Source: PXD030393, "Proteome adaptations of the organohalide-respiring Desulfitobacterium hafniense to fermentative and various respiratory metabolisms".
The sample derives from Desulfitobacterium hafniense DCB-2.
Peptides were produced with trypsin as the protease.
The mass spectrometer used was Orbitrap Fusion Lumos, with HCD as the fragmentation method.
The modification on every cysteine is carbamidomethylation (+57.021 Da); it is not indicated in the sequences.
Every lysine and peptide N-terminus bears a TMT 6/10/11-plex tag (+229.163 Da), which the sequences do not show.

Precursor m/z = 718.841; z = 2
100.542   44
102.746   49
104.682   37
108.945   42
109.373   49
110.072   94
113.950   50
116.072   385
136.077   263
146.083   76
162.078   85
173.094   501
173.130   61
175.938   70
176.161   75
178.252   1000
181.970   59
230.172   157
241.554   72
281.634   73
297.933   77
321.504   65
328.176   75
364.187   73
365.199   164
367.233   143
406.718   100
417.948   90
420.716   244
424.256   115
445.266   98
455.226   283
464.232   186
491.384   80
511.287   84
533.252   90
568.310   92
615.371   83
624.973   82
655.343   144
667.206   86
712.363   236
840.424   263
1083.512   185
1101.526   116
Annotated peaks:
110.072,imm. H
116.072,y1
136.077,imm. Y
173.094,y2
230.172,cleaved tag
367.233,b1
420.716,b7++
424.256,b2
455.226,b8-H2O++
464.232,b8++
511.287,b3
568.310,b4
655.343,b5
712.363,b6
840.424,b7
1083.512,b10-H2O
1101.526,b10
Possible identities: {"HGSGSGQSSSYGP": "99%"}
PTMs: only the fixed ones | Calculated mass: 1435.6531 Da | Matched intensity: 54% | Backbone bonds with an ion: 11 of 12 | From protein: Hornerin (HRNR, Q86YZ3) | Peptide ends: one end was not made by the enzyme | Order taken from the database: none